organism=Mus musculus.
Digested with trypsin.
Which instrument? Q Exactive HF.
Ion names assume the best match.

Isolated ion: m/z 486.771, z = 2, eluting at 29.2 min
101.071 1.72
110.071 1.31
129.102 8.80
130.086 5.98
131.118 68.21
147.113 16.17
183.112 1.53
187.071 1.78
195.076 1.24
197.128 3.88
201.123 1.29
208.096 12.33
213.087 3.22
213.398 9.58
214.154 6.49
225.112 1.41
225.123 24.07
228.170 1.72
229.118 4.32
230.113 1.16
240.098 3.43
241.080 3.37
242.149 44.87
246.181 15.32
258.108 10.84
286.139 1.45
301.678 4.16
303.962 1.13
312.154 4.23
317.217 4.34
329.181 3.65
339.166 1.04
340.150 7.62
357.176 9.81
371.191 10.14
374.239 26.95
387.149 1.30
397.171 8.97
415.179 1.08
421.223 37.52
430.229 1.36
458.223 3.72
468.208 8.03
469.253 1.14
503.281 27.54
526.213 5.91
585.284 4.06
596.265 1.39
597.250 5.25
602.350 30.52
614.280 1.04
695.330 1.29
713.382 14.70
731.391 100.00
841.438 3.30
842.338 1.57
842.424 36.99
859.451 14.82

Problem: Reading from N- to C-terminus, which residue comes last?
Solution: Residue: lysine (K).

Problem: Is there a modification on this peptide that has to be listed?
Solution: None to report.

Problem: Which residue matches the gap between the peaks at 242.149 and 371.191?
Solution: Between the peaks lies a gap of 129.042, matching glutamate (E), for which the residue mass is 129.043.

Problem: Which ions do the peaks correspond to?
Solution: 731.391: y7 | 242.149: b2 | 421.223: y8-18(2+) | 842.424: y8-17 | 602.350: y6 | 503.281: y5 | 374.239: y4 | 225.123: b2-17 | 147.113: y1 | 246.181: y2 | 859.451: y8 | 713.382: y7-18 | 258.108: QE internal | 371.191: b3 | 357.176: QEV internal | 129.102: y1-18 | 214.154: a2 | 130.086: y1-17 | 317.217: y3 | 229.118: EV internal | 301.678: y6(2+) | 240.098: QE-18 internal | 841.438: y8-18 | 187.071: EG internal | 101.071: imm. Q | 228.170: y2-18 | 286.139: VEG internal | 430.229: y8(2+) | 201.123: EV-28 internal | 230.113: QE-28 internal | 415.179: EVEG internal | 339.166: QEV-18 internal

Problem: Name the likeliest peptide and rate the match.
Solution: LQEVEGAVK
Assignment confidence: very high

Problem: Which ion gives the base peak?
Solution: Peak at m/z 731.391, assigned y7: the last 7 residues (EVEGAVK), charge 1+.

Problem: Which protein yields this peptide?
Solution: Myosin-11 (Myh11, O08638), residues 1801 to 1809.

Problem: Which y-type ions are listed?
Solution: y1, y2, y3, y4, y5, y6, y7 and y8.